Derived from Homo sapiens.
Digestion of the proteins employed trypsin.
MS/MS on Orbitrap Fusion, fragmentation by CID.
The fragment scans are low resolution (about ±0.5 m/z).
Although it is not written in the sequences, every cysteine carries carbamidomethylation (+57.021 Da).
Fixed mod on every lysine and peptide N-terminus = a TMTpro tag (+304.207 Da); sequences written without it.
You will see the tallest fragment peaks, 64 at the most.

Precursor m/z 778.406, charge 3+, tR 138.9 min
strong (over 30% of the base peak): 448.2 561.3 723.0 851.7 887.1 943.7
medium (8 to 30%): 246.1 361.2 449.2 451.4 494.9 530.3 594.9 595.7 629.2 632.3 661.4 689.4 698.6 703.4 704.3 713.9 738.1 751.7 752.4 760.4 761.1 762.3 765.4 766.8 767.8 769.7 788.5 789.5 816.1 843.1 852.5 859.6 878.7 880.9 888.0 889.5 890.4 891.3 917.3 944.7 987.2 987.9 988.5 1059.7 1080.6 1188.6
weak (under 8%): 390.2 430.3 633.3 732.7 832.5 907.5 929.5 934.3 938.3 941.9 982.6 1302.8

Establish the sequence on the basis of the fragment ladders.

The precursor at m/z 778.406, charge 3+, has a neutral mass of 2332.196 Da.

y ladder as read from the C-terminus, with water plus a proton (19.018) as the base:
y2 246.1: +227.1 = tentatively A + R, or L/I + N, or Q + V, order unknown
y3 361.2: +115.1 = D
y4 448.2: +87.0 = S
y5 561.3: +113.1 = L/I
y6 632.3: +71.0 = A
y7 703.4: +71.1 = A
y8 832.5: +129.1 = E
y9 889.5: +57.0 = G
Last y -> MH+ (whole peptide): 1443.7 = a gap (residues unknown)

b series read N-terminus first; origin at a proton (1.007):
b? 689.4: +688.4 = a gap (residues unknown)
b? 788.5: +99.1 = V
b? 859.6: +71.1 = A
b? 988.5: +128.9 = E
b? 1059.7: +71.2 = A
b? 1188.6: +128.9 = E

The complement of y 889.5 lies 256.1 from b 1188.6: a mass that would fit Q + Q

These steps get as far as (688.4 Da)VAEAE(256.1 Da)GEAALSD(227.1 Da), leaving the gaps open. L is written for L/I.

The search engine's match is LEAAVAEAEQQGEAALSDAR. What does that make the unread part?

The gap of 688.4 is (tmtpro)-LEAA, calculated 688.408.
The gap of 256.1 is QQ, calculated 256.117.
The gap of 227.1 is AR, calculated 227.138.
Calculated mass 2332.183 Da; observed 2332.196 Da.

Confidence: 99%
Fragment matches: 246.1 (y2), 361.2 (y3), 448.2 (y4), 561.3 (y5), 632.3 (y6), 703.4 (y7), 832.5 (y8), 889.5 (y9), 738.1 (y14^2), 689.4 (b4), 788.5 (b5), 859.6 (b6), 988.5 (b7), 1059.7 (b8), 1188.6 (b9), 723.0 (b11^2), 751.7 (b12^2), 816.1 (b13^2), 851.7 (b14^2), 887.1 (b15^2), 943.7 (b16^2), 987.2 (b17^2), 713.9 (b11-H2O^2), 661.4 (a4), 530.3 (b8^2 or b2-NH3), 449.2 (y4 M+1), 633.3 (y6 M+1), 704.3 (y7 M+1), 789.5 (b5 M+1), 890.4 (y9 M+1)